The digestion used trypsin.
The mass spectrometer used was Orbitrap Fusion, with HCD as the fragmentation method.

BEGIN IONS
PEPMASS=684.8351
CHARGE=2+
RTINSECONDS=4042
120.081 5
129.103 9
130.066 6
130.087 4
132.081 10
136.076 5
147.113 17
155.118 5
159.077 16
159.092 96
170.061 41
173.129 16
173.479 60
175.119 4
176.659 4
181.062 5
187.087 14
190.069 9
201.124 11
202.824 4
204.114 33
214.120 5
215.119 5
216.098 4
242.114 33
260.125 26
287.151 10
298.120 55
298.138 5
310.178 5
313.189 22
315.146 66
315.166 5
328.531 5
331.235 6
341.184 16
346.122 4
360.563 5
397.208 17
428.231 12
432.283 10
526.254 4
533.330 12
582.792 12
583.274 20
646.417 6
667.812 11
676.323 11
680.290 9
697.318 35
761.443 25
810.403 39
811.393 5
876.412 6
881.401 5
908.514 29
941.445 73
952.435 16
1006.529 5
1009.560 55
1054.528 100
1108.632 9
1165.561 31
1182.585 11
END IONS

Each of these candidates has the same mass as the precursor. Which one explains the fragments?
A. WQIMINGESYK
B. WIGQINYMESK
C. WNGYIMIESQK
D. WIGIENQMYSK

Answer: A
b and y ions that find a matching peak: 12 for A, 2 for B, 2 for C and 3 for D.

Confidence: confident
Marked peaks: y9 = 1054.528 | imm. W = 159.092 | y8 = 941.445 | b2 = 315.146 | b2-17 = 298.120 | y7 = 810.403 | y6 = 697.318 | y10-17 = 1165.561 | y5 = 583.274 | y1 = 147.113 | y3 = 397.208 | y10-18(2+) = 582.792 | b3 = 428.231 | y10 = 1182.585 | parent-17(2+) = 676.323 | a2 = 287.151 | y6-17 = 680.290 | y1-18 = 129.103 | y2 = 310.178 | imm. Y = 136.076 | y4 = 526.254 | y1-17 = 130.087